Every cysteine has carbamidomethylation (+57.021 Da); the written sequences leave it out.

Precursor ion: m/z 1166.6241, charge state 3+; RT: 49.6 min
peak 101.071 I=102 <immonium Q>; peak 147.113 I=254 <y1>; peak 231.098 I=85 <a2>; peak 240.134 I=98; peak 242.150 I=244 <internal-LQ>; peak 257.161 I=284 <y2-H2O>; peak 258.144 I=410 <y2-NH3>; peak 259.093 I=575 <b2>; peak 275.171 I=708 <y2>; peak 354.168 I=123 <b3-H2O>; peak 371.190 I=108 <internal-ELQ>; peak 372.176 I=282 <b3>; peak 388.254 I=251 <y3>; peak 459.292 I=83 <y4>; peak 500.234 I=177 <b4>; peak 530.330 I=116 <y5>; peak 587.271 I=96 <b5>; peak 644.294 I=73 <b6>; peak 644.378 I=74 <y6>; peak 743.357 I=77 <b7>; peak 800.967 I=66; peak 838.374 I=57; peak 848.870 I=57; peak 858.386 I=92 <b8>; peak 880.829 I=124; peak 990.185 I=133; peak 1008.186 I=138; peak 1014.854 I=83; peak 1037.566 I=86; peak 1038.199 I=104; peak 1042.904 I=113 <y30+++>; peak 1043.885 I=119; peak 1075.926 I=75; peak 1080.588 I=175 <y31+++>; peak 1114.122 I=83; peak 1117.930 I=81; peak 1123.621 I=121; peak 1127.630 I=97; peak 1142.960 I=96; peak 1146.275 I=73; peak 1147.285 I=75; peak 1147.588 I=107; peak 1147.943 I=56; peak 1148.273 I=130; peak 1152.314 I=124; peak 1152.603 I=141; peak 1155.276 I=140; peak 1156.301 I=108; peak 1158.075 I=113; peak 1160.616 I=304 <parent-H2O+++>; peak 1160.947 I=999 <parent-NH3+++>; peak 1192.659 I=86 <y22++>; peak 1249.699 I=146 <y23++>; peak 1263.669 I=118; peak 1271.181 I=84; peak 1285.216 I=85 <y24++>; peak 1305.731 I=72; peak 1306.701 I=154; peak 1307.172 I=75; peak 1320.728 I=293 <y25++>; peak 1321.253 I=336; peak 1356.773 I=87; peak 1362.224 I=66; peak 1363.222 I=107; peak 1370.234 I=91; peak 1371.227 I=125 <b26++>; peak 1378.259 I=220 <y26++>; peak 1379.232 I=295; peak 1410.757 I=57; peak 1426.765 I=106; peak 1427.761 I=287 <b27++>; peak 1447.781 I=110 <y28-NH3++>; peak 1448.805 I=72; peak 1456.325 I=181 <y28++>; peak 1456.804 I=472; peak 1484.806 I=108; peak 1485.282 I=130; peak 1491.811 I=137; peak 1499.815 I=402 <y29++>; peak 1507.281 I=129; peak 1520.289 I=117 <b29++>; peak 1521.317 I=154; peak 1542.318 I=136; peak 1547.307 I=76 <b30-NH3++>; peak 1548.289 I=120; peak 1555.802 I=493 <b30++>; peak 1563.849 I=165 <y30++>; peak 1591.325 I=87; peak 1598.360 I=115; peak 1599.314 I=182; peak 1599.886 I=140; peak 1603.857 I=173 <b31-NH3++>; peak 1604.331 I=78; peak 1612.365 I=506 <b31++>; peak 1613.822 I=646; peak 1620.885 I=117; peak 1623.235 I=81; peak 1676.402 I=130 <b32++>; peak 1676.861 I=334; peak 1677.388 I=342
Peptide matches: {"EELQSGVDAANSAAQQYQRRLAAVALINAAIQK": 0.99}
Cleavages seen: 17 of 32
Protein's organism: Homo sapiens
Measured neutral mass: 3496.850 Da
Residues the ladder does not order: S12-L26

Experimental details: Sample origin: Homo sapiens. Protease used: trypsin. The fragmentation method was HCD.